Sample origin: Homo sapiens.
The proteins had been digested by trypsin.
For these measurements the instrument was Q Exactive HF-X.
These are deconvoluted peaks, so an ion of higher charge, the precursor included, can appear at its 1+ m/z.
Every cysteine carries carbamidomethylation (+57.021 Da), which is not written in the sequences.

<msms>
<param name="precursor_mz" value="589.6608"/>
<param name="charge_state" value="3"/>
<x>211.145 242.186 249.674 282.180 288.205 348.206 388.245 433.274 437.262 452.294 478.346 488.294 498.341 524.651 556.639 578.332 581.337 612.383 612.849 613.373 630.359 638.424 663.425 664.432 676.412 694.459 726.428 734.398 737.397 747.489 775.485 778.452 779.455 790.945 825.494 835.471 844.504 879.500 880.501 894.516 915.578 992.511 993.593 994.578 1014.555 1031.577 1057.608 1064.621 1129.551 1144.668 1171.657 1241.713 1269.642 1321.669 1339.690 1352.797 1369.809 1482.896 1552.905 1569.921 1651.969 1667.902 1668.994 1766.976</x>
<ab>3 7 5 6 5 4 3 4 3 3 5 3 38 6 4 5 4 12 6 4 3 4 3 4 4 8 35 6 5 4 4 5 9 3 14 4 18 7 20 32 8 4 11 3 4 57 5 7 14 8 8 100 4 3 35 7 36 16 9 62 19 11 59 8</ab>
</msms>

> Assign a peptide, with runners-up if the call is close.
* VSLKPLHS(+79.97)VNNPILR (prob. 0.99)

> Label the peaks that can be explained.
1241.713 (y11-H3PO4), 1569.921 (y14-H3PO4), 1031.577 (y9-H3PO4), 498.341 (y4), 1369.809 (y12-H3PO4), 726.428 (y6), 1339.690 (y11), 894.516 (y8-H3PO4), 844.504 (b8-H3PO4), 1482.896 (y13-H3PO4), 825.494 (y7), 1129.551 (y9), 612.383 (y5), 1667.902 (y14), 1171.657 (b11-H3PO4), 1144.668 (y10-H3PO4), 1766.976 (prec), 242.186 (LK internal), 282.180 (b3-H2O), 734.398 (y12²⁺), 1057.608 (b10-H3PO4), 288.205 (y2), 249.674 (y4²⁺), 638.424 (b6), 348.206 (PLH internal), 1269.642 (b11), 747.489 (a7), 556.639 (y14³⁺), 775.485 (b7), 1321.669 (y11-H2O), 790.945 (y13²⁺), 211.145 (PL internal), 388.245 (b7²⁺)